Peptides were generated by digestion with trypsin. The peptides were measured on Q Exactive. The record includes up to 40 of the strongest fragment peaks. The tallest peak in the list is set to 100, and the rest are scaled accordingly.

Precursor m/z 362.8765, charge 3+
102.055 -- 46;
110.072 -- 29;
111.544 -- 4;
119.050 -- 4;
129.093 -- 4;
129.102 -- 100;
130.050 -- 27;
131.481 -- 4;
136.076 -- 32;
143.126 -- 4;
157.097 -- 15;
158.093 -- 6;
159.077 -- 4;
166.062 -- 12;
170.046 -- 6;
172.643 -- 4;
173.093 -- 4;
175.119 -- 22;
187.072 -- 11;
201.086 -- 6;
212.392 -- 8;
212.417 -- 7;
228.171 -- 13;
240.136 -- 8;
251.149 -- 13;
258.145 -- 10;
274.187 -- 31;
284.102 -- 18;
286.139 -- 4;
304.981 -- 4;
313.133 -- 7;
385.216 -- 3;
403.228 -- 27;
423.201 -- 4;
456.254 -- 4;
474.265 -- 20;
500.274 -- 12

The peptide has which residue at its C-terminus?
Residue: arginine (R).

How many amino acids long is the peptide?
Residues: 9.

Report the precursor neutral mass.
1085.608 Da, which is the difference m/z − 1.00728 multiplied by 3.

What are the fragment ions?
175.119  y1 +R
274.187  y2 +V
403.228  y3 +E
474.265  y4 +A
258.145  b2 +KE
500.274  b4 +IE
158.093  y1-NH3
385.216  y3-H2O
456.254  y4-H2O
240.136  b2-H2O
102.055  E immonium

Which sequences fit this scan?
KEIELAEVR [confident, 99%]

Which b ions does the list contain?
b2 and b4.